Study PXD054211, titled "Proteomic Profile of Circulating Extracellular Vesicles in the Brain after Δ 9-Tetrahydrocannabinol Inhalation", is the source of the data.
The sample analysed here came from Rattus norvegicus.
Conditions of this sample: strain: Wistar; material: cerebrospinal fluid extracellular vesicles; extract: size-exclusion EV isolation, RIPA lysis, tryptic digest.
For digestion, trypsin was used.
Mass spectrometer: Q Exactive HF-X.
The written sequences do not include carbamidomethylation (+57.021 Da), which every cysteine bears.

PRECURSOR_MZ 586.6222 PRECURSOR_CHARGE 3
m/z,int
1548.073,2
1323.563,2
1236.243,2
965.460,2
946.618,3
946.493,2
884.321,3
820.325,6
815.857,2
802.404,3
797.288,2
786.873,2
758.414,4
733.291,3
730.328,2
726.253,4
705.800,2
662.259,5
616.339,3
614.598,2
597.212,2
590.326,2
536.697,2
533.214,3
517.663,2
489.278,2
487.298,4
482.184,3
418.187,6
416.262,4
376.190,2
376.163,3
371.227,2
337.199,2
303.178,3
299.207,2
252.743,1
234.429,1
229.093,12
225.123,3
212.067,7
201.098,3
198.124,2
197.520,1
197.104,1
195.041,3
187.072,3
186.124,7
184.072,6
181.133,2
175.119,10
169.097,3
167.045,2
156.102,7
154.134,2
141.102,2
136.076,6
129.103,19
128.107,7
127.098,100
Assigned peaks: y1 +R 175.119, y2 +Q 303.178, y3 +L 416.262, y4 +A 487.298, y5 +E 616.339, y7 +GE 802.404, y8 +Y 965.460, y14++ 730.328, y15++ +I 786.873, b2 +GK 186.124, b3 +I 299.207, b2-NH3 169.097, b3-H2O++ 141.102, b5-H2O++ 198.124, imm(Y) 136.076
Peptide candidates:
* GKIGGHGGEYGEEALQR, 99%
Calculated mass: 1756.8493 Da; Share of listed intensity explained: 18%; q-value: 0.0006; Measured neutral mass: 1756.845 Da; Specificity: one end was not made by the enzyme